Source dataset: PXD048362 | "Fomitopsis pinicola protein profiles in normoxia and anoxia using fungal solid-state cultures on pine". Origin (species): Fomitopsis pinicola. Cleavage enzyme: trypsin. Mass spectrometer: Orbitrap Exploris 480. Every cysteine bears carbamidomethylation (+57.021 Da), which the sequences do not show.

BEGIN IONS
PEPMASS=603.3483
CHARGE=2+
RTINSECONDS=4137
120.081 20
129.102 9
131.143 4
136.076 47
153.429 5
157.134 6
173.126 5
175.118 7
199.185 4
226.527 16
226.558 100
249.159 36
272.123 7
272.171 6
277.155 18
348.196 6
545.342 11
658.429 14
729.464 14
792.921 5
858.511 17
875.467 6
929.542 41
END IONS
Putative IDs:
1. IYAVDDLLKR | 0.90
Chemical formula: C55H92N14O16; Backbone bonds with an ion: 3 of 9; Protein: Endonuclease/exonuclease/phosphatase domain-containing protein (FOMPIDRAFT_1031752, S8E3E1); Residues the ladder does not order: I1-Y2, V4-K9
Fragment matches: 136.076 immonium Y, 929.542 y8, 249.159 a2, 277.155 b2, 858.511 y7, 175.118 y1, 348.196 b3